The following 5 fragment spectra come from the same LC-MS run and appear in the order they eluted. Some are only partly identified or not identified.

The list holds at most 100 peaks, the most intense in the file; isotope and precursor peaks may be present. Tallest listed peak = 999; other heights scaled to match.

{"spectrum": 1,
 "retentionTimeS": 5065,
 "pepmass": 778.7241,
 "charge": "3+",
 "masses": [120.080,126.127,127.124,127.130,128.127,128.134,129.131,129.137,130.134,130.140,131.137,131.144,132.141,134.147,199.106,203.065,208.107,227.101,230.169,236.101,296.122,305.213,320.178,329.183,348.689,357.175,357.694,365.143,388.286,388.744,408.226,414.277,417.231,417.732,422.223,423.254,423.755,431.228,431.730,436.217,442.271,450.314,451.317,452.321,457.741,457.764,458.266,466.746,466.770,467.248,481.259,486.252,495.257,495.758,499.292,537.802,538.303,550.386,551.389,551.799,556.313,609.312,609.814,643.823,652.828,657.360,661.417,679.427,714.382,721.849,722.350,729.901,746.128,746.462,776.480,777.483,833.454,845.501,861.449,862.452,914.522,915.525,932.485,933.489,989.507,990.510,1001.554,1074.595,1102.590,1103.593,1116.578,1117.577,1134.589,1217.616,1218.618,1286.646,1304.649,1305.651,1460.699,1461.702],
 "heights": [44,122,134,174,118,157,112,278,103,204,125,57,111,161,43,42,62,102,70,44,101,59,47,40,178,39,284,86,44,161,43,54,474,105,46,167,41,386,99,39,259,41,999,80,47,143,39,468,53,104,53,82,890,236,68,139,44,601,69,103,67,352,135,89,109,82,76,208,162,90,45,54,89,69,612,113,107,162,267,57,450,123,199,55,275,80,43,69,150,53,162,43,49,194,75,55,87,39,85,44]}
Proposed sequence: [TMTpro]-HGGTGFAGIDSSS[Phospho]PEVK[TMTpro]
Estimated probability: 99%
Modified residues: a TMTpro tag on the N-terminus, phosphorylation on S13 and a TMTpro tag on K17 | Order not shown by the fragments: S12-S13
Peak identities:
| m/z | ion |
|---|---|
| 120.08 | imm(F) |
| 126.13 | tag reporter |
| 127.12 | tag reporter |
| 127.13 | tag reporter |
| 128.13 | tag reporter |
| 128.13 | tag reporter |
| 129.13 | tag reporter |
| 129.14 | tag reporter |
| 130.13 | tag reporter |
| 130.14 | tag reporter |
| 131.14 | tag reporter |
| 131.14 | tag reporter |
| 132.14 | tag reporter |
| 134.15 | tag reporter |
| 199.11 | PE-CO internal |
| 203.07 | DS internal |
| 227.10 | PE internal |
| 305.21 | whole tag |
| 320.18 | b4-H2O(2+) |
| 329.18 | b4(2+) |
| 348.69 | b5-H2O(2+) |
| 357.18 | AGID internal |
| 357.69 | b5(2+) |
| 388.74 | y4(2+) |
| 414.28 | a1 |
| 422.22 | b6-H2O(2+) |
| 423.25 | y5-H3PO4(2+) |
| 423.76 | y5-H3PO4(2+) isotope |
| 431.23 | b6(2+) |
| 431.73 | b6(2+) isotope |
| 442.27 | b1 |
| 451.32 | y1 |
| 452.32 | y1 isotope |
| 457.74 | b7-H2O(2+) |
| 466.75 | b7(2+) |
| 466.77 | y6-H3PO4(2+) |
| 467.25 | b7(2+) isotope |
| 486.25 | b8-H2O(2+) |
| 495.26 | b8(2+) |
| 495.76 | b8(2+) isotope |
| 499.29 | b2 |
| 550.39 | y2 |
| 551.39 | y2 isotope |
| 551.80 | b9(2+) |
| 556.31 | b3 |
| 609.31 | b10(2+) |
| 609.81 | b10(2+) isotope |
| 643.82 | b11-H2O(2+) |
| 652.83 | b11(2+) |
| 657.36 | b4 |
| 661.42 | y3-H2O |
| 679.43 | y3 |
| 714.38 | b5 |
| 776.48 | y4 |
| 777.48 | y4 isotope |
| 833.45 | a6 |
| 845.50 | y5-H3PO4 |
| 861.45 | b6 |
| 862.45 | b6 isotope |
| 932.49 | b7 |
| 933.49 | b7 isotope |
| 989.51 | b8 |
| 990.51 | b8 isotope |
| 1074.60 | a9 |
| 1102.59 | b9 |
| 1103.59 | b9 isotope |
| 1134.59 | y8-H3PO4 |
| 1217.62 | b10 |
| 1218.62 | b10 isotope |
| 1286.65 | b11-H2O |
| 1304.65 | b11 |
| 1305.65 | b11 isotope |
| 1460.70 | b13-H3PO4 |
| 1461.70 | b13-H3PO4 isotope |

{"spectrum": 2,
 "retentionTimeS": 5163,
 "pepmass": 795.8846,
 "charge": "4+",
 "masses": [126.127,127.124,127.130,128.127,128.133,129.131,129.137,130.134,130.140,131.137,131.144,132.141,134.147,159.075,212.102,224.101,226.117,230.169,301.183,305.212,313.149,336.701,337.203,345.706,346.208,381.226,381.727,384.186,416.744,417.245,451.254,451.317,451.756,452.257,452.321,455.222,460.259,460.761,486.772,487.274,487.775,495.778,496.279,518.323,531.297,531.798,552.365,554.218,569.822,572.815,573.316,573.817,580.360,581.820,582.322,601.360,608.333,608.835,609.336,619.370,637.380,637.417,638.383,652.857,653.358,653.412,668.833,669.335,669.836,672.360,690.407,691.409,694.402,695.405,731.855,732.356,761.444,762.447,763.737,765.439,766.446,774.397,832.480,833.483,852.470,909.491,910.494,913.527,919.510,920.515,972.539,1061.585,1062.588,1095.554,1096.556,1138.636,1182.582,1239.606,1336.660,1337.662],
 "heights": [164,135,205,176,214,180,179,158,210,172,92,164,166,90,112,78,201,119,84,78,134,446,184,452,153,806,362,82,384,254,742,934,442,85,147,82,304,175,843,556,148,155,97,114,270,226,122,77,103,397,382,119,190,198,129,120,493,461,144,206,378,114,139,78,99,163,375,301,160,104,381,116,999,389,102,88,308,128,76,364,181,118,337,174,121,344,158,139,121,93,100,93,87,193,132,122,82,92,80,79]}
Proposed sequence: [TMTpro]-AAATAAASAATAASAASGS[Phospho]PGSGEGSAGGEK[TMTpro]
Estimated probability: 85%
Could also be: [TMTpro]-AAATAAASAAT[Phospho]AASAASGSPGSGEGSAGGEK[TMTpro], 5%
Positional isomers that this scan does not fully resolve.
Modified residues: a TMTpro tag on the N-terminus, phosphorylation on S19 and a TMTpro tag on K31 | Order not shown by the fragments: A1-A3, T11-S19, G23-E24
Peak identities (top candidate):
| m/z | ion |
|---|---|
| 126.13 | tag reporter |
| 127.12 | tag reporter |
| 127.13 | tag reporter |
| 128.13 | tag reporter |
| 128.13 | tag reporter |
| 129.13 | tag reporter |
| 129.14 | tag reporter |
| 130.13 | tag reporter |
| 130.14 | tag reporter |
| 131.14 | tag reporter |
| 131.14 | tag reporter |
| 132.14 | tag reporter |
| 134.15 | tag reporter |
| 159.08 | AS internal |
| 305.21 | whole tag |
| 451.32 | y1 |
| 452.32 | y1 isotope |
| 518.32 | b3 |
| 580.36 | y2 |
| 601.36 | b4-H2O |
| 619.37 | b4 |
| 637.38 | y3 |
| 638.38 | y3 isotope |
| 668.83 | y12(2+) |
| 669.34 | y12(2+) isotope |
| 669.84 | y12(2+) 2nd isotope |
| 690.41 | b5 |
| 691.41 | b5 isotope |
| 694.40 | y4 |
| 695.41 | y4 isotope |
| 731.86 | y14-H3PO4(2+) |
| 732.36 | y14-H3PO4(2+) isotope |
| 761.44 | b6 |
| 762.45 | b6 isotope |
| 765.44 | y5 |
| 766.45 | y5 isotope |
| 832.48 | b7 |
| 833.48 | b7 isotope |
| 852.47 | y6 |
| 909.49 | y7 |
| 910.49 | y7 isotope |
| 919.51 | b8 |
| 920.52 | b8 isotope |
| 972.54 | b9-H2O |
| 1061.59 | b10 |
| 1062.59 | b10 isotope |
| 1095.55 | y9 |
| 1096.56 | y9 isotope |
| 1182.58 | y10 |
| 1239.61 | y11 |
| 1336.66 | y12 |
| 1337.66 | y12 isotope |

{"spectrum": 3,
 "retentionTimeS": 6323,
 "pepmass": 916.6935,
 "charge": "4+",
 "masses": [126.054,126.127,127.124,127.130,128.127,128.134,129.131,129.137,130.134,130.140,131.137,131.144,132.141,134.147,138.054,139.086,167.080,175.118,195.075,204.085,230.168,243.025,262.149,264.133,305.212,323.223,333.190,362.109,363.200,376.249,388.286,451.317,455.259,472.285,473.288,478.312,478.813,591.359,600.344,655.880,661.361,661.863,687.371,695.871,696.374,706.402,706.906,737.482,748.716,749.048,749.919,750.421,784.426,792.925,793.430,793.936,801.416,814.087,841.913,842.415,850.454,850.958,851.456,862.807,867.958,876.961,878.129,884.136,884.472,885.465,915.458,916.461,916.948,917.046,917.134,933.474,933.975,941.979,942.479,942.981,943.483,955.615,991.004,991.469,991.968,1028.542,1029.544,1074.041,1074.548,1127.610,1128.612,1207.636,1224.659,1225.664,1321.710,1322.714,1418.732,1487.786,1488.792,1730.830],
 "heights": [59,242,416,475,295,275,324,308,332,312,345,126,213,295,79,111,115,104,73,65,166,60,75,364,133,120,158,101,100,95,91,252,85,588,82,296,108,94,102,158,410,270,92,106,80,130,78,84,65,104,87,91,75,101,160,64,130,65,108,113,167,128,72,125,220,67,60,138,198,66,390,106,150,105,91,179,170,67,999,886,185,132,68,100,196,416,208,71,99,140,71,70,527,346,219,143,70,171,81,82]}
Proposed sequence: [TMTpro]-AFK[TMTpro]PEETSSNS[Phospho]DPPS[Phospho]PPVLNNSQPLSR
Estimated probability: 80%
Could also be: [TMTpro]-AFK[TMTpro]PEETSS[Phospho]NSDPPS[Phospho]PPVLNNSQPLSR, 15%
Positional isomers that this scan does not fully resolve.
Peak identities (top candidate):
| m/z | ion |
|---|---|
| 126.13 | tag reporter |
| 127.12 | tag reporter |
| 127.13 | tag reporter |
| 128.13 | tag reporter |
| 128.13 | tag reporter |
| 129.13 | tag reporter |
| 129.14 | tag reporter |
| 130.13 | tag reporter |
| 130.14 | tag reporter |
| 131.14 | tag reporter |
| 131.14 | tag reporter |
| 132.14 | tag reporter |
| 134.15 | tag reporter |
| 175.12 | y1 |
| 262.15 | y2 |
| 305.21 | whole tag |
| 362.11 | PPS[Phospho] internal |
| 376.25 | b1 |
| 455.26 | y4-NH3 |
| 472.29 | y4 |
| 473.29 | y4 isotope |
| 478.31 | b3(2+) |
| 478.81 | b3(2+) isotope |
| 591.36 | b5(2+) |
| 600.34 | y5 |
| 655.88 | b6(2+) |
| 661.36 | y12(2+) |
| 661.86 | y12(2+) isotope |
| 687.37 | y6 |
| 695.87 | y13-H3PO4(2+) |
| 696.37 | y13-H3PO4(2+) isotope |
| 706.40 | b7(2+) |
| 706.91 | b7(2+) isotope |
| 749.92 | b8(2+) |
| 750.42 | b8(2+) isotope |
| 784.43 | b9-H2O(2+) |
| 792.93 | y15-H3PO4(2+) |
| 793.43 | b9(2+) |
| 793.94 | b9(2+) isotope |
| 801.42 | y7 |
| 841.91 | y15(2+) |
| 842.42 | y15(2+) isotope |
| 850.45 | b10(2+) |
| 850.96 | b10(2+) isotope |
| 851.46 | b10(2+) 2nd isotope |
| 942.48 | b12-H3PO4(2+) |
| 942.98 | b12-H3PO4(2+) isotope |
| 943.48 | b12-H3PO4(2+) 2nd isotope |
| 955.62 | b3 |
| 991.00 | b13-H3PO4(2+) |
| 991.47 | b12(2+) |
| 991.97 | b12(2+) isotope |
| 1028.54 | y9 |
| 1029.54 | y9 isotope |
| 1127.61 | y10 |
| 1128.61 | y10 isotope |
| 1207.64 | y11-NH3 |
| 1224.66 | y11 |
| 1225.66 | y11 isotope |
| 1321.71 | y12 |
| 1322.71 | y12 isotope |
| 1487.79 | y14-H3PO4 |
| 1488.79 | y14-H3PO4 isotope |

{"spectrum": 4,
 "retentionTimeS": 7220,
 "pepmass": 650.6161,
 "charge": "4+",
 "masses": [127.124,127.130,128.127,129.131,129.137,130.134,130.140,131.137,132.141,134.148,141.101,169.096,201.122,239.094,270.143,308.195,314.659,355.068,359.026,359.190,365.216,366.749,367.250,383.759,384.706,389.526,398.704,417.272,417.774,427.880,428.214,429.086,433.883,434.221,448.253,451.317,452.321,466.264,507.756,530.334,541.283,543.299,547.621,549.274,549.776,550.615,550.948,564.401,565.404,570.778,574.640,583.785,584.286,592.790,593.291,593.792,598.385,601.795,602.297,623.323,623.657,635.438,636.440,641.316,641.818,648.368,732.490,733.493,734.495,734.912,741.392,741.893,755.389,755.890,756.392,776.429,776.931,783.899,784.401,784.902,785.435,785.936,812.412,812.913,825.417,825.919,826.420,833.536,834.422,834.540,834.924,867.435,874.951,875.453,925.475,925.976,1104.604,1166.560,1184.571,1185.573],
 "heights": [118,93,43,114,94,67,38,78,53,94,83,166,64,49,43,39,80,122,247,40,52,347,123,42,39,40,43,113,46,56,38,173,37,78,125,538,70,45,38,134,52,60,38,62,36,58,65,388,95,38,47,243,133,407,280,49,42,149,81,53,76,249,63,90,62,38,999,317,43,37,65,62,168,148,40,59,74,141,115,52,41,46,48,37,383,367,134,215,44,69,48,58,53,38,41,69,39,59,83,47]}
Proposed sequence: [TMTpro]-RS[Phospho]PAAFTSPPIGTVTPALK[TMTpro]
Estimated probability: 99%
Modified residues: a TMTpro tag on the N-terminus, phosphorylation on S2 and a TMTpro tag on K19 | Order not shown by the fragments: R1-S2, P3-A4, T7-S8, P9-I11
Peak identities:
| m/z | ion |
|---|---|
| 127.12 | tag reporter |
| 127.13 | tag reporter |
| 128.13 | tag reporter |
| 129.13 | tag reporter |
| 129.14 | tag reporter |
| 130.13 | tag reporter |
| 130.14 | tag reporter |
| 131.14 | tag reporter |
| 132.14 | tag reporter |
| 134.15 | tag reporter |
| 141.10 | PA-CO internal |
| 169.10 | PA internal |
| 201.12 | TV internal |
| 270.14 | TPA internal |
| 308.20 | PPI internal |
| 314.66 | b2(2+) |
| 359.19 | GTVT internal |
| 365.22 | PPIG internal |
| 366.75 | y4(2+) |
| 367.25 | y4(2+) isotope |
| 398.70 | b4(2+) |
| 417.27 | y5(2+) |
| 417.77 | y5(2+) isotope |
| 434.22 | b5(2+) |
| 451.32 | y1 |
| 452.32 | y1 isotope |
| 466.26 | PPIGT internal |
| 507.76 | b6(2+) |
| 530.33 | b2-H3PO4 |
| 549.27 | b7-H2O(2+) |
| 549.78 | b7-H2O(2+) isotope |
| 564.40 | y2 |
| 565.40 | y2 isotope |
| 592.79 | b8-H2O(2+) |
| 593.29 | b8-H2O(2+) isotope |
| 593.79 | b8-H2O(2+) 2nd isotope |
| 601.80 | b8(2+) |
| 602.30 | b8(2+) isotope |
| 635.44 | y3 |
| 636.44 | y3 isotope |
| 641.32 | b9-H2O(2+) |
| 641.82 | b9-H2O(2+) isotope |
| 732.49 | y4 |
| 733.49 | y4 isotope |
| 734.50 | y4 2nd isotope |
| 734.91 | b12-H3PO4(2+) |
| 755.39 | b11(2+) |
| 755.89 | b11(2+) isotope |
| 756.39 | b11(2+) 2nd isotope |
| 783.90 | b12(2+) |
| 784.40 | b12(2+) isotope |
| 784.90 | b12(2+) 2nd isotope |
| 785.44 | b13-H3PO4(2+) |
| 785.94 | b13-H3PO4(2+) isotope |
| 825.42 | b13-H2O(2+) |
| 825.92 | b13-H2O(2+) isotope |
| 826.42 | b13-H2O(2+) 2nd isotope |
| 833.54 | y5 |
| 834.42 | b13(2+) |
| 834.54 | y5 isotope |
| 834.92 | b13(2+) isotope |
| 867.44 | b5 |
| 874.95 | b14-H2O(2+) |
| 875.45 | b14-H2O(2+) isotope |
| 925.48 | b15-H2O(2+) |
| 925.98 | b15-H2O(2+) isotope |
| 1104.60 | b8-H3PO4 |
| 1184.57 | b8-H2O |
| 1185.57 | b8-H2O isotope |

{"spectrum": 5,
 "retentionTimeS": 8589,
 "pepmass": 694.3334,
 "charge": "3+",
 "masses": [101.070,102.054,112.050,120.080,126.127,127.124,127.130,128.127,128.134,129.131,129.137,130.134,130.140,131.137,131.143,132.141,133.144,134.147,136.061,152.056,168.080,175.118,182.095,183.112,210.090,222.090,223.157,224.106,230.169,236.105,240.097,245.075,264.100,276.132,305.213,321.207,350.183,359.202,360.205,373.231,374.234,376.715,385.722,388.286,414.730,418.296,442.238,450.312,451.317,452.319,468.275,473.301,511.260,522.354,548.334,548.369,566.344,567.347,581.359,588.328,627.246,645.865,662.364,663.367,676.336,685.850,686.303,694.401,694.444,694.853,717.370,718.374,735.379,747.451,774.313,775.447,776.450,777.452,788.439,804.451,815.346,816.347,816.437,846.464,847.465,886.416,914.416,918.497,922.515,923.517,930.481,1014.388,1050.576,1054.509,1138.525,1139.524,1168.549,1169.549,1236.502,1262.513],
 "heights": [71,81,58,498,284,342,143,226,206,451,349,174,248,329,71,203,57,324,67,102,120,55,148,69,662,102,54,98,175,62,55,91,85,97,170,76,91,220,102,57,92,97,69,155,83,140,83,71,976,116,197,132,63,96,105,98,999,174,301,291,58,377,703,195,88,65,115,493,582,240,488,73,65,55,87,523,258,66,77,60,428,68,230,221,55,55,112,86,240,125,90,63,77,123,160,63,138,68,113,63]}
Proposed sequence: [TMTpro]-LEDIFQQEFST[Phospho]PSR
Estimated probability: 85%
Could also be: [TMTpro]-LEDIFQQEFS[Phospho]TPSR, 10%
Positional isomers that this scan does not fully resolve.
Modified residues: a TMTpro tag on the N-terminus and phosphorylation on T11 | Order not shown by the fragments: E2-D3, Q7-E8, S10-T11, P12-S13
Peak identities (top candidate):
| m/z | ion |
|---|---|
| 101.07 | imm(Q) |
| 102.05 | imm(E) |
| 120.08 | imm(F) |
| 126.13 | tag reporter |
| 127.12 | tag reporter |
| 127.13 | tag reporter |
| 128.13 | tag reporter |
| 128.13 | tag reporter |
| 129.13 | tag reporter |
| 129.14 | tag reporter |
| 130.13 | tag reporter |
| 130.14 | tag reporter |
| 131.14 | tag reporter |
| 131.14 | tag reporter |
| 132.14 | tag reporter |
| 133.14 | tag reporter |
| 134.15 | tag reporter |
| 175.12 | y1 |
| 305.21 | whole tag |
| 359.20 | y3 |
| 360.21 | y3 isotope |
| 418.30 | b1 |
| 442.24 | y4-H3PO4 |
| 627.25 | y5 |
| 662.36 | b3 |
| 663.37 | b3 isotope |
| 676.34 | y6-H3PO4 |
| 747.45 | a4 |
| 774.31 | y6 |
| 775.45 | b4 |
| 776.45 | b4 isotope |
| 777.45 | b4 2nd isotope |
| 922.52 | b5 |
| 923.52 | b5 isotope |
| 1014.39 | y8-NH3 |
| 1050.58 | b6 |

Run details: Phosphoproteomics runs (pSer/pThr/pTyr) of TMT-labelled multiplexed samples, acquired in several TMT batches, each fractionated before LC-MS. TMT-labelled peptides enriched for phosphopeptides (pS/pT/pY), fractionated, analysed by LC-MS with a 180 min gradient. The sample: fraction: 1. The protein sample was treated with trypsin for digestion. Fragmented using HCD.